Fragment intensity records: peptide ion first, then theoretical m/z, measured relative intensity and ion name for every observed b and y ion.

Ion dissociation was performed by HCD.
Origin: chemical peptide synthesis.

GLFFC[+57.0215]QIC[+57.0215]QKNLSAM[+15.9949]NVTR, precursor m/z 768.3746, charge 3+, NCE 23
794.383,100 y7
919.937,59 y15++
993.471,57 y16++
755.371,54 b12++
318.181,37 b3
719.350,37 y12++
1067.005,27 y17++
707.350,26 y6
698.829,25 b11++
839.922,24 y14++
775.893,18 y13++
575.306,16 y10++
798.887,13 b13++
866.423,13 b7
171.113,13 b2
636.313,12 y5
907.467,12 y8
276.167,10 y2
753.339,10 b6
1021.510,9 y9
465.250,9 b4
175.119,9 y1
639.335,8 y11++
625.280,7 b5
454.237,7 y8++
489.278,7 y4
397.695,6 y7++
1154.512,3 b9
1026.454,3 b8
641.807,2 b10++
354.179,1 y6++

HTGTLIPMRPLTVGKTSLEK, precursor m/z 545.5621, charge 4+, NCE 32
778.945,100 y14++
510.267,49 b5
239.114,21 b2
519.632,20 y14+++
577.319,19 y5
762.436,18 y7
147.113,15 y1
623.351,10 b6
659.869,9 b12++
397.183,8 b4
835.487,8 y15++
476.271,7 y4
678.379,7 b19+++
381.721,6 y7++
709.403,5 b13++
737.914,5 b14++
276.155,5 y2
609.345,4 b11++
705.414,4 y6
730.419,3 y13++
852.485,3 b16++
861.504,3 y8
389.239,3 y3
353.211,3 y6++
504.276,2 b9++
892.029,2 y16++
431.256,2 y8++
557.327,2 y15+++
487.282,2 y13+++
1172.688,1 y11
481.779,1 y9++

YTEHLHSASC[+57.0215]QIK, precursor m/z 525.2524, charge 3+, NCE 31
705.843,100 y12++
706.355,81 y6
655.320,63 y11++
590.798,35 y10++
793.387,33 y7
635.318,25 y5
930.446,22 y8
147.113,18 y1
391.185,17 b6++
265.118,16 b2
465.727,10 y8++
522.269,9 y9++
657.780,9 b11++
1043.530,8 y9
644.304,8 b5
434.701,8 b7++
260.197,7 y2
548.286,5 y4
593.751,5 b10++
470.220,5 b8++
531.220,4 b4
781.363,4 b6
513.736,3 b9++
388.255,2 y3
714.322,2 b12++
397.197,1 y7++
353.681,1 y6++
318.163,1 y5++

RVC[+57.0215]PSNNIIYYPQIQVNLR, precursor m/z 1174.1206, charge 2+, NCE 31
175.119,100 y1
967.568,66 y8
1380.673,58 b11
941.462,38 b8
1130.632,33 y9
1217.609,32 b10
1406.779,27 y11
1054.546,26 b9
1293.695,24 y10
629.373,20 y5
416.207,19 b3
828.378,19 b7
501.314,18 y4
402.246,16 y3
288.203,15 y2
256.177,13 b2

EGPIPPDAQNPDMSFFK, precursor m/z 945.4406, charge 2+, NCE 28
747.340,100 y13++
1493.673,23 y13
284.124,6 b3
1396.620,5 y12
397.208,4 b4
871.402,4 y7
659.322,2 y5
494.261,2 b5
1184.541,2 y10
294.181,2 y2
698.814,2 y12++
985.445,2 y8
1113.503,2 y9
852.409,1 y15++
528.282,1 y4
147.113,1 y1
1299.567,1 y11
441.250,1 y3
880.919,1 y16++
1019.479,1 b10
187.071,1 b2

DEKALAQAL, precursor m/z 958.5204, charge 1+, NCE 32
444.209,100 b4
557.293,52 b5
628.330,37 b6
373.172,19 b3
756.389,17 b7
827.426,12 b8
245.077,7 b2
714.451,7 y7
331.198,5 y3
132.102,2 y1

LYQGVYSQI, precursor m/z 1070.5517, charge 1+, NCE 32
462.235,100 b4
405.213,59 b3
561.303,57 b5
277.155,46 b2
260.160,32 y2
347.193,29 y3
510.256,22 y4
724.366,21 b6
794.404,11 y7

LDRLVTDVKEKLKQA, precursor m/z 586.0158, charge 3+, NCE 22
472.300,100 y8++
580.338,47 y10++
813.446,40 b7
769.967,17 b13++
218.114,8 y2
422.766,7 y7++
912.515,6 b8
716.430,5 y6
705.919,3 b12++
649.377,3 b11++
346.208,2 y3
358.719,2 y6++
520.809,1 b9++
459.293,1 y4

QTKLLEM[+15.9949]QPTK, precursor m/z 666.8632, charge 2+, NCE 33
862.434,100 y7
345.213,99 y3
975.518,68 y8
749.350,63 y6
620.307,34 y5
552.310,33 y9++
1103.613,28 y9
147.113,23 y1
248.160,15 y2
230.114,13 b2
471.293,12 b4
602.834,11 y10++
473.272,10 y4
358.208,5 b3
860.455,4 b7
593.810,4 b10++
584.377,4 b5
430.731,2 b7++
988.513,2 b8
713.419,2 b6
1186.614,2 b10
1204.661,2 y10
1085.566,2 b9

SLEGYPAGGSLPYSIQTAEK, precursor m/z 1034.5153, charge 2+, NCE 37
1036.531,100 y9
201.123,65 b2
576.299,37 y5
776.415,30 y7
387.187,25 b4
448.240,25 y4
1518.780,21 y15
689.383,16 y6
1350.690,15 y13
347.193,15 y3
147.113,13 y1
276.155,10 y2
1149.615,10 y10
1421.727,8 y14
939.478,8 y8
1236.647,5 y11
550.251,4 b5
1293.668,3 y12
832.384,2 b9

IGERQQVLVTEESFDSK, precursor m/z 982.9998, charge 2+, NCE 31
234.145,100 y2
1023.595,92 b9
942.405,63 y8
924.526,49 b8
583.272,44 y5
349.172,33 y3
811.442,33 b7
1382.727,32 b12
712.315,28 y6
1253.685,28 b11
1124.642,26 b10
1041.474,23 y9
147.113,22 y1
496.240,21 y4
833.426,20 y14++
1731.855,18 b15
841.357,18 y7
1154.558,16 y10
926.458,8 y16++
1469.759,8 b13
456.257,8 b4
462.767,5 b8++

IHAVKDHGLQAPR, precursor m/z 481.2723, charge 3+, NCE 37
641.373,100 y6
251.150,58 b2
778.432,55 y7
596.333,49 y11++
471.267,42 y4
893.459,38 y8
511.281,33 y9++
389.720,32 y7++
584.352,27 y5
560.815,23 y10++
343.209,21 y3
175.119,19 y1
272.172,15 y2
322.187,15 b3
1021.554,14 y9
447.233,12 y8++
429.733,11 b8++
664.863,2 y12++
1120.622,2 y10

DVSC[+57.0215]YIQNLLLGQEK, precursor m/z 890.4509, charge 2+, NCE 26
1042.589,100 y9
461.235,99 y4
1155.673,71 y10
914.531,52 y8
574.320,51 y5
1318.737,49 y11
687.404,42 y6
625.229,26 b5
1093.498,24 b9
739.887,23 y12++
215.103,22 b2
783.403,22 y13++
738.313,19 b6
1206.582,19 b10
800.488,17 y7
1565.799,14 y13
276.155,13 y2
1478.767,13 y12
404.214,11 y3
147.113,7 y1
302.135,7 b3